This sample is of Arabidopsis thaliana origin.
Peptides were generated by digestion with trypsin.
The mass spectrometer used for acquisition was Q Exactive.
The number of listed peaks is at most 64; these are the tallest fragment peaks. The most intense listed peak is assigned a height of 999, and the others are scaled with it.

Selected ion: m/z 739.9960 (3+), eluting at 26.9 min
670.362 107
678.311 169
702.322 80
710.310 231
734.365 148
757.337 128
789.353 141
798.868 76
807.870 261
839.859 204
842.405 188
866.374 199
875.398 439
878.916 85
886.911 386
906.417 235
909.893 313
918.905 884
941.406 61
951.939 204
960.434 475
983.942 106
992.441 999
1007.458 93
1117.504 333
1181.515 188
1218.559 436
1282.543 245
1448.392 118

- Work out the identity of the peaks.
  734.365  y7+
906.417  y9+ +GD
1007.458  y10+ +T
1181.515  y11+ +C[Propionamide]
1282.543  y12+ +T
710.310  y13++ +H
789.353  y15++ +SA
839.859  y16++ +T
875.398  y17++ +A
918.905  y18++ +S
992.441  y19++ +F
670.362  y7-CH4SO+
1117.504  y11-CH4SO+
1218.559  y12-CH4SO+
678.311  y13-CH4SO++
807.870  y16-CH4SO++
866.374  y17-H2O++
886.911  y18-CH4SO++
909.893  y18-H2O++
983.942  y19-NH3++

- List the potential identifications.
  AYFSATSAHTC[Propionamide]TGDGNAM[Oxidation]VAR [high, 90%]

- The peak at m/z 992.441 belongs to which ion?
  m/z 992.441 is assigned as y19++, that is, the last 19 residues (FSATSAHTCTGDGNAMVAR), charge 2+.

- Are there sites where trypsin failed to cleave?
  Zero.

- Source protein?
  Succinate dehydrogenase [ubiquinone] flavoprotein subunit 1, mitochondrial (SDH1-1, O82663), residues 251 to 271; number of other genes with the same peptide: 3.

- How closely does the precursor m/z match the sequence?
  Theoretical m/z = 739.9932, thus error = +3.7 ppm.